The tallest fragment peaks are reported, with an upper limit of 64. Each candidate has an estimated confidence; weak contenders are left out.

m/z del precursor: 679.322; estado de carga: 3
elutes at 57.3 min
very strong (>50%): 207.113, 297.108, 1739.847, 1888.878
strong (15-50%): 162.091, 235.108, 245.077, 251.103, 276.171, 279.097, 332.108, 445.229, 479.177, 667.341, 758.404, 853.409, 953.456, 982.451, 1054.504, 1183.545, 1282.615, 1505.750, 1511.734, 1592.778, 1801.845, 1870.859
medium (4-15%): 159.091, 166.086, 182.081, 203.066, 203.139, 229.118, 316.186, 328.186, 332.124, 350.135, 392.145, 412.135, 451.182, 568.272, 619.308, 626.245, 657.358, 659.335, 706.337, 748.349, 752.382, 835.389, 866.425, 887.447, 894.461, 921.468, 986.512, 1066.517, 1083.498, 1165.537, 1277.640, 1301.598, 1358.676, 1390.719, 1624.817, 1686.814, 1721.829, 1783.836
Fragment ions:
m/z 297.108: y2
m/z 412.135: y3
m/z 752.382: y6
m/z 866.425: y7
m/z 953.456: y8
m/z 1054.504: y9
m/z 1183.545: y10
m/z 1282.615: y11
m/z 1686.814: y14
m/z 1801.845: y15
m/z 1888.878: y16
m/z 235.108: b2
m/z 350.135: b3
m/z 479.177: b4
m/z 626.245: b5
m/z 853.409: b7
m/z 982.451: b8
m/z 1083.498: b9
m/z 1511.734: b13
m/z 1624.817: b14
m/z 1739.847: b15
m/z 279.097: y2-18
m/z 1165.537: y10-18
m/z 1783.836: y15-18
m/z 1870.859: y16-18
m/z 332.124: b3-18
m/z 1721.829: b15-18
m/z 207.113: a2
m/z 451.182: a4
m/z 203.066: internal SD
m/z 229.118: internal VE
m/z 245.077: internal DE
m/z 276.171: internal FK
m/z 328.186: internal VLD
m/z 332.108: internal SDE
m/z 392.145: internal DEF
Leading candidate: FSDEFKVETSNKVLDYD, almost certain
Modifications: none
Chemical formula: C91H134N20O33
Explained intensity: 66%
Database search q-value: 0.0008
Source protein: Disintegrin and metalloproteinase domain-containing protein 10 (ADAM10, O14672)

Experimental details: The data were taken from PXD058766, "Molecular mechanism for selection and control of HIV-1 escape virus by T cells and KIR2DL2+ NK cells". The study's record names Homo sapiens and Human immunodeficiency virus 1. Sample conditions: strain: CD4.221-C*12:02; material: B lymphoblastoid cells; treatment: HIV-1 NL4-3 PolV472A infection; genotype: virus Pol V472A mutant; time: 3 days post infection; extract: HLA class I peptides (W6/32 immunoprecipitation); fraction: odd fraction pool. No digest: the peptides were measured without adding a protease. Mass spectrometer used: Q Exactive HF.